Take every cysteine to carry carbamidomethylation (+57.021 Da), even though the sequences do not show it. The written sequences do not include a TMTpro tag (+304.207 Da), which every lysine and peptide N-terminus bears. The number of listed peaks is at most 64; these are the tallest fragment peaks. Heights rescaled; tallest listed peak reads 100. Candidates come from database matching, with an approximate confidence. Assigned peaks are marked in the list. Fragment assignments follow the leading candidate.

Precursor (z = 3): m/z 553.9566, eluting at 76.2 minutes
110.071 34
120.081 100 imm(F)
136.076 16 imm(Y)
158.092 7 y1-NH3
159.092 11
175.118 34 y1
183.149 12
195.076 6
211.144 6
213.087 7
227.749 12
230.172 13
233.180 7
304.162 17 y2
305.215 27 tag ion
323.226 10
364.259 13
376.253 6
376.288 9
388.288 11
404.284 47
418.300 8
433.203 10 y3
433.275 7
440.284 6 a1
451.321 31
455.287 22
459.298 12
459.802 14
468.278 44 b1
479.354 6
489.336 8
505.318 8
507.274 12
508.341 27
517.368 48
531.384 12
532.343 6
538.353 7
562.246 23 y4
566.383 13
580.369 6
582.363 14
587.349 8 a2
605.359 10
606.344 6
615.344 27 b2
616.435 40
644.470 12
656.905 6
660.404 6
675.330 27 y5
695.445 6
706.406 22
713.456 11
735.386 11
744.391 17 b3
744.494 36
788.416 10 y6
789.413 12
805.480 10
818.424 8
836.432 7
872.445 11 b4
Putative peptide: YFEQLLEEER
Conf.: very high, 99%
Modifications: only the fixed ones
Chemical formula: C69[13C]7H115N15[15N]2O24
Error: +0.2 ppm
Matched intensity: 36%
Bond coverage: 9 of 9
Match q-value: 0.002
Source protein: Prolyl 4-hydroxylase subunit alpha-2 (P4HA2, O15460)
Neutral mass: 1658.848 Da
Residues whose order the peaks leave open: none

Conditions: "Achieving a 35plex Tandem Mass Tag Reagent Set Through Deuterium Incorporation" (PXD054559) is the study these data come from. The sample comes from Homo sapiens. Proteins were proteolysed with trypsin. Precursors were fragmented using HCD.